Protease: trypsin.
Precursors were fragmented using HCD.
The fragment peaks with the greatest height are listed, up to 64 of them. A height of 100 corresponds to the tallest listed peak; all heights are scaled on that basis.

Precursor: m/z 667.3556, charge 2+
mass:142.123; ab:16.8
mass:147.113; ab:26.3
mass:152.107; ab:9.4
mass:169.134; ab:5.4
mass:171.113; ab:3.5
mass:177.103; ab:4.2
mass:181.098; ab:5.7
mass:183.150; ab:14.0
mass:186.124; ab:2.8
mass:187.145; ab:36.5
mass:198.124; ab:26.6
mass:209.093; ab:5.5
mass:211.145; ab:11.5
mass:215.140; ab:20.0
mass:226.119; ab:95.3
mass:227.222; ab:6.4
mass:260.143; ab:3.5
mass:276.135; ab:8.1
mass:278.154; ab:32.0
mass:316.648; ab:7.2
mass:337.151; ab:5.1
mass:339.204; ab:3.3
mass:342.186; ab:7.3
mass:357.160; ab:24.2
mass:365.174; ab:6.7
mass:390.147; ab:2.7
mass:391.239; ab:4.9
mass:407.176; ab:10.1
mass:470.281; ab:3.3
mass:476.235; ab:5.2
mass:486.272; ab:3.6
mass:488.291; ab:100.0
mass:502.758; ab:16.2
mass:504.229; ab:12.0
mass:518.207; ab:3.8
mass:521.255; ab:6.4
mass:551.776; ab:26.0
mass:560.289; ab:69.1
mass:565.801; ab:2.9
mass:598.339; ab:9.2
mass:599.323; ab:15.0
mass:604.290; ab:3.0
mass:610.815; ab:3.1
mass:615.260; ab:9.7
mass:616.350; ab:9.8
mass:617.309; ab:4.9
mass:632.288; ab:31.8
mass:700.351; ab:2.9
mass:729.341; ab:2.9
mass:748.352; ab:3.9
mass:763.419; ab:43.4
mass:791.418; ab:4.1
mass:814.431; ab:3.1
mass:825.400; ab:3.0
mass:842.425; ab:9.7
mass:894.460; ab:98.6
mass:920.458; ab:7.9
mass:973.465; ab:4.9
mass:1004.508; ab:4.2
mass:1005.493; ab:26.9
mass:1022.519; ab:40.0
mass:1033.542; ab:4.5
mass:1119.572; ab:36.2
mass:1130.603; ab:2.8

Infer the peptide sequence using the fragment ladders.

Given a precursor m/z of 667.3556 and a charge of 2+, the neutral mass equals 1332.697 Da.

From a start of water plus a proton (19.018), the y ions read from the C-terminal end:
y1 147.113: +128.095 = K
y2 278.154: +131.041 = M
y3 391.239: +113.085 = L/I
y4 488.291: +97.052 = P
y5 616.350: +128.059 = Q
y6 763.419: +147.069 = F
y7 894.460: +131.041 = M
y8 1022.519: +128.059 = Q
y9 1119.572: +97.053 = P
From the last y ion up to MH+: 214.13 = a mass that would fit L/I + T

So far the sequence reads [214.13 Da]PQMFQPLMK, with masses in place of the unread parts. L stands for leucine or isoleucine, which have the same mass.

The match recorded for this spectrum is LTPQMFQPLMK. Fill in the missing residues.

LT weighs 214.132, for the gap of 214.13.
Whole peptide: calculated 1332.693 Da, measured 1332.697.

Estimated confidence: secure, 99%
Ions assigned: 147.11 (y1); 278.15 (y2); 391.24 (y3); 488.29 (y4); 616.35 (y5); 763.42 (y6); 894.46 (y7); 1022.52 (y8); 1119.57 (y9); 560.29 (y9++); 610.82 (y10++); 215.14 (b2); 260.14 (y2-H2O); 470.28 (y4-H2O); 599.32 (y5-NH3); 1005.49 (y8-NH3); 551.78 (y9-NH3++); 700.35 (b6-H2O); 187.15 (a2); 183.15 (PL-CO internal); 198.12 (PQ-CO internal); 211.15 (PL internal); 226.12 (PQ internal); 276.14 (FQ internal); 339.20 (QPL internal); 342.19 (PLM internal); 357.16 (PQM internal); 407.18 (QMF internal); 486.27 (FQPL internal); 504.23 (PQMF internal); 632.29 (PQMFQ internal); 729.34 (PQMFQP internal)